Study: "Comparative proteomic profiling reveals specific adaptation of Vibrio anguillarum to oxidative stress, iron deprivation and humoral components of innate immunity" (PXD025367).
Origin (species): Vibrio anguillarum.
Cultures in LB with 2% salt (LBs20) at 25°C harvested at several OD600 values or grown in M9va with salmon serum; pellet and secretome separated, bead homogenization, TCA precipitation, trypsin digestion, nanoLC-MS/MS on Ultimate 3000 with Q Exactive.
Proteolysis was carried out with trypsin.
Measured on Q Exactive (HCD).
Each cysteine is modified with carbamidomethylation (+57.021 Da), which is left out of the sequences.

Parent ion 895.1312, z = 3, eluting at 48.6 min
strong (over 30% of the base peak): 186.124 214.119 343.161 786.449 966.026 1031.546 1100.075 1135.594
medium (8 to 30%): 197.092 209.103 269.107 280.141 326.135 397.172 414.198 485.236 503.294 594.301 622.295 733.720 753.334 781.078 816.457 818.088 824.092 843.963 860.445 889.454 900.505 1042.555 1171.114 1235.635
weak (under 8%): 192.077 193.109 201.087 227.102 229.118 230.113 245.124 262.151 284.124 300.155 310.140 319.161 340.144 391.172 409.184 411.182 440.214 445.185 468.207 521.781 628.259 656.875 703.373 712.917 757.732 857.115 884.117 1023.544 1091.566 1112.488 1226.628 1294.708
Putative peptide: NVEAAHMMIDFLLRPEIAEQISR (0.99)
Modifications: none | Theoretical neutral mass: 2682.3622 Da | Precursor error: +3.6 ppm | Explained intensity: 89% | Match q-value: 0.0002 | Observed mass: 2682.372 Da | Order taken from the database: L12-R14, P15-E16, A18-E19, Q20-I21, S22-R23
Peak identities: a2 = 186.124, b2-NH3 = 197.092, int EA = 201.087, int AH = 209.103, b2 = 214.119, int PE = 227.102, int VE = 229.118, y2-NH3 = 245.124, y2 = 262.151, int HM = 269.107, int AAH = 280.141, int VEA = 300.155, b3-NH3 = 326.135, int AHM = 340.144, b3 = 343.161, b4-NH3 = 397.172, int EAAH = 409.184, int AAHM = 411.182, b4 = 414.198, b5-NH3 = 468.207, b5 = 485.236, y4 = 503.294, y9 2+ = 521.781, a6 = 594.301, b6 = 622.295, y6 = 703.373, y12 2+ = 712.917, b7 = 753.334, y20 3+ = 781.078, y13 2+ = 786.449, y7 = 816.457, y21 3+ = 824.092, y14 2+ = 843.963, y22 3+ = 857.115, prec-NH3 3+ = 889.454, y15 2+ = 900.505, y16 2+ = 966.026, y17 2+ = 1031.546, y9 = 1042.555, y18-NH3 2+ = 1091.566, y18 2+ = 1100.075, b10 = 1112.488, y19 2+ = 1135.594, y20 2+ = 1171.114, y21-H2O 2+ = 1226.628, y21 2+ = 1235.635, y11-NH3 = 1294.708